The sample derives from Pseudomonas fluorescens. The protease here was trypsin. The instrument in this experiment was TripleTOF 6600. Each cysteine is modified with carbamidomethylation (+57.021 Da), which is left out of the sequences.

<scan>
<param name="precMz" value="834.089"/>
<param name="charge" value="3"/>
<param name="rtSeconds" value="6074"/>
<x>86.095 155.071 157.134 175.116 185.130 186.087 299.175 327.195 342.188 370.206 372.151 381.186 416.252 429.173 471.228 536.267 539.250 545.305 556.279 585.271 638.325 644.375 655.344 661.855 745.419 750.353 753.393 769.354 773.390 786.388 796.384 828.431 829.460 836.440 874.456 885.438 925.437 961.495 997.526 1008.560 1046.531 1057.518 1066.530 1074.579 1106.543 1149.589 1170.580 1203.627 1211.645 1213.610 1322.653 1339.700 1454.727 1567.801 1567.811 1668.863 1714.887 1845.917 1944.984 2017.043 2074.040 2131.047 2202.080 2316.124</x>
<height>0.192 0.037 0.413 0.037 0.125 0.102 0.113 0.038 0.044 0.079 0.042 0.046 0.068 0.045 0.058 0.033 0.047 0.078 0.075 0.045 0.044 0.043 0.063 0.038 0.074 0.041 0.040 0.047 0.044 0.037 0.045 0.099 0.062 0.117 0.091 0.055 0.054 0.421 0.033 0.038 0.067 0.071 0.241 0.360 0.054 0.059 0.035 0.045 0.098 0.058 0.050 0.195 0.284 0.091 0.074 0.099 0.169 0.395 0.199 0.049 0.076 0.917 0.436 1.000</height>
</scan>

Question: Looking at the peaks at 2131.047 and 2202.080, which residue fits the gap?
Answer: The peaks are 71.033 apart, matching alanine (A) with residue mass 71.037.

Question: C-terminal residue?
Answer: Arginine, symbol R.

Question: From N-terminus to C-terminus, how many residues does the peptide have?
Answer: Number of residues: 22.

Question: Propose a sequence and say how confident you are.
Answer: {"AINAGEVMFIDQHLSETVEQLR": "confident, 99%"}

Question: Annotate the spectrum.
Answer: y20 (2316.124) | y18 (2131.047) | y19 (2202.080) | y8 (961.495) | a2 (157.134) | y15 (1845.917) | y9 (1074.579) | y12 (1454.727) | y16 (1944.984) | y11 (1339.700) | imm. L/I (86.095) | y14 (1714.887) | b2 (185.130) | b3 (299.175) | internal-NA (186.087) | y10 (1211.645) | y7 (874.456) | b4 (370.206) | y4 (545.305) | y17 (2074.040) | b6 (556.279) | y13 (1567.811) | y6 (745.419) | y18-NH3^2 (1057.518) | b10 (1046.531) | b7 (655.344) | y11-NH3 (1322.653) | b8-NH3 (769.354) | b6-NH3 (539.250) | b7-NH3 (638.325) | y5 (644.375) | internal-NAGE (372.151) | b8 (786.388) | y1 (175.116)

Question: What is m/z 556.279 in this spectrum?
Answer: m/z 556.279 is identified as b6, representing the first 6 residues (AINAGE), charge 1+.